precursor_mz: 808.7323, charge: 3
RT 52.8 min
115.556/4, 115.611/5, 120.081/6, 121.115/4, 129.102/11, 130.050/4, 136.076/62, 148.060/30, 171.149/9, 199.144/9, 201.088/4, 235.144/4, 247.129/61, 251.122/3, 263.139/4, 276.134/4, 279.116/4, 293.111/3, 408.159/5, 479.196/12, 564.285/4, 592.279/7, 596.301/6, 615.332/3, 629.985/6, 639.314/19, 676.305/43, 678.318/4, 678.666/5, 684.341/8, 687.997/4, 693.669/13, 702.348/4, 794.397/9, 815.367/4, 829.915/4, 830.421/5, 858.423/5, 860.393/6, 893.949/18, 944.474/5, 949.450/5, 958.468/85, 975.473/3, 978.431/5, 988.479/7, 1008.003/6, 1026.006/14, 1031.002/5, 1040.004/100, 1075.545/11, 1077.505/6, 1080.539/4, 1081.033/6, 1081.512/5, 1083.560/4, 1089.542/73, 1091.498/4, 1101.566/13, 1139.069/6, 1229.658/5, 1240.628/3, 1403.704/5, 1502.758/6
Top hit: FQERDPSKIKWGDAGAEYVVE, very high
PTMs: none
Matched intensity: 75%
Bond coverage: 14 of 20
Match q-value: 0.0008
Species: Homo sapiens
Fragment matches: 120.081 = immonium F; 130.050 = y1-H2O; 136.076 = immonium Y; 148.060 = y1; 171.149 = int VV-CO; 199.144 = int VV; 201.088 = int AE; 235.144 = int YV-CO; 247.129 = y2; 263.139 = int YV; 276.134 = b2; 293.111 = int EY; 615.332 = b10^2+; 676.305 = b5; 794.397 = b13^2+; 829.915 = b14^2+; 830.421 = b14^2+ isotope; 858.423 = b15^2+; 860.393 = b7; 893.949 = b16^2+; 949.450 = b17-H2O^2+; 958.468 = b17^2+; 988.479 = b8; 1031.002 = b18-H2O^2+; 1040.004 = b18^2+; 1080.539 = b19-H2O^2+; 1081.033 = b19-NH3^2+; 1083.560 = b9-H2O; 1089.542 = b19^2+; 1101.566 = b9; 1139.069 = b20^2+; 1229.658 = b10

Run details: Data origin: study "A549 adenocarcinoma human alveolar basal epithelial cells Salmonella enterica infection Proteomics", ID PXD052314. Species in the dataset: Escherichia coli and Homo sapiens. Sample conditions: strain: A549; material: cells. Proteolytic digestion was not part of the sample preparation. Precursors were fragmented using HCD; instrument: Orbitrap Exploris 480.